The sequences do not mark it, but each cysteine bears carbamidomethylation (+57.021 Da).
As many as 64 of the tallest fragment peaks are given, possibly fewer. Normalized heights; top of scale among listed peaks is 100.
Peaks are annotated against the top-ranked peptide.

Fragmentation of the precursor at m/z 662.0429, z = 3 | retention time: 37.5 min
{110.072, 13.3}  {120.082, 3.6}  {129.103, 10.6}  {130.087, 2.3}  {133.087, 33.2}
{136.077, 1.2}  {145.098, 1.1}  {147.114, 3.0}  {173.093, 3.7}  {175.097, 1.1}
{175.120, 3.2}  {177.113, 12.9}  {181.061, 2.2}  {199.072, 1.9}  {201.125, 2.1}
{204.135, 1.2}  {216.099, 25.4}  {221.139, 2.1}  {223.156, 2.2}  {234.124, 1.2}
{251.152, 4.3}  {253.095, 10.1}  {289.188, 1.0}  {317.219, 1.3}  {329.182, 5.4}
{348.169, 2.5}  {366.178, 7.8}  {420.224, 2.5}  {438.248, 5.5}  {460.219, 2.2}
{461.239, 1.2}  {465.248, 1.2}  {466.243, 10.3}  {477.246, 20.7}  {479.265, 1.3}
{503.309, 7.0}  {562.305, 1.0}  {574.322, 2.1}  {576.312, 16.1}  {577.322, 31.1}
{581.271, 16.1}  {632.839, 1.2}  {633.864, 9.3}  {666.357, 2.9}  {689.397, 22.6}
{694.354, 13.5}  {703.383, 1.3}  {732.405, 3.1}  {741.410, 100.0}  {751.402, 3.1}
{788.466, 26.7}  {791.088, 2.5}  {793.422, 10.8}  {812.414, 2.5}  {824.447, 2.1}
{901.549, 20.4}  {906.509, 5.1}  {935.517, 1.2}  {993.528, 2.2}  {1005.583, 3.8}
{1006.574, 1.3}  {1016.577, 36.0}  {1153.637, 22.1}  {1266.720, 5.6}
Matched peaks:
m/z 175.120: y(1) +R
m/z 420.224: y(4) +GST
m/z 477.246: y(5) +G
m/z 576.312: y(6) +V
m/z 689.397: y(7) +L
m/z 788.466: y(8) +V
m/z 901.549: y(9) +I
m/z 1016.577: y(10) +D
m/z 1153.637: y(11) +H
m/z 577.322: y(11)^2+
m/z 1266.720: y(12) +I
m/z 633.864: y(12)^2+
m/z 460.219: y(5)-NH3
m/z 223.156: internal-IH-CO
m/z 251.152: internal-IH
m/z 253.095: internal-HD
m/z 366.178: internal-IHD
m/z 465.248: internal-HDIV
m/z 479.265: internal-IHDI
m/z 110.072: immonium H
ID: KM[+15.9949]DKAKIHDIVLVGGSTR
Confidence in the match: 0.99
Formula: C85H150N26O26S
Theoretical neutral mass: 1983.0935 Da
Share of listed intensity explained: 45%
Bonds covered: 10 of 17
Source protein: Heat shock 70 kDa protein 1-like (HSPA1L, P34931)
Residues: 327-344
Measured neutral mass: 1983.107 Da

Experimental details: The sample derives from Homo sapiens. Spectra were acquired by HCD fragmentation.